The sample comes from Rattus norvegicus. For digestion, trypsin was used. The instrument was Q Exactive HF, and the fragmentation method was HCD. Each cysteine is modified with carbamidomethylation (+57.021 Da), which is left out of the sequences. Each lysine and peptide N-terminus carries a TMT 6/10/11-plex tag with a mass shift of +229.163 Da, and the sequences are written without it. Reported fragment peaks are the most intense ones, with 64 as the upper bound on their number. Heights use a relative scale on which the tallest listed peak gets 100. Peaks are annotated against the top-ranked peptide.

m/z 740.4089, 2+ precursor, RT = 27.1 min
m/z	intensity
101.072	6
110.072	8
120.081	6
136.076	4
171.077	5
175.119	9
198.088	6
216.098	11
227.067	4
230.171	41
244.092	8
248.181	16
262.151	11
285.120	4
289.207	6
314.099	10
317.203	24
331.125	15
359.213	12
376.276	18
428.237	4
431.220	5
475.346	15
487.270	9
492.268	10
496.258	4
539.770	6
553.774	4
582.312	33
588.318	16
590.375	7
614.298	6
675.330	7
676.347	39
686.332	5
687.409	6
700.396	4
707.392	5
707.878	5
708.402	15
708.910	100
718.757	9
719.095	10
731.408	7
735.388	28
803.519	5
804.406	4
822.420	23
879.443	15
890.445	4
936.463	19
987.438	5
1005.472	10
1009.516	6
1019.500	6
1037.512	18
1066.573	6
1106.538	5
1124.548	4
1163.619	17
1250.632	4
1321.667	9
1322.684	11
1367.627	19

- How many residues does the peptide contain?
  The peptide is 9 residues long.

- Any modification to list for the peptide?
  Negative.

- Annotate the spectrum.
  {"376.28": "y1+ +K", "475.35": "y2+ +V", "590.38": "y3+ +D", "1066.57": "y7+", "1163.62": "y8+ +P", "582.31": "y8++", "317.20": "b1+ +S", "890.45": "b6+", "1005.47": "b7+ +D", "289.21": "a1+", "731.41": "precursor-H2O++", "136.08": "Y immonium", "230.17": "whole tag"}

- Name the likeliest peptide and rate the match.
  - SPPYTDDVK, probability 0.99

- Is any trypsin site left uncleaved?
  Missed sites: 0.

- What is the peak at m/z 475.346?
  m/z 475.346 is due to y2+, that is, the last 2 residues (VK), charge 1+.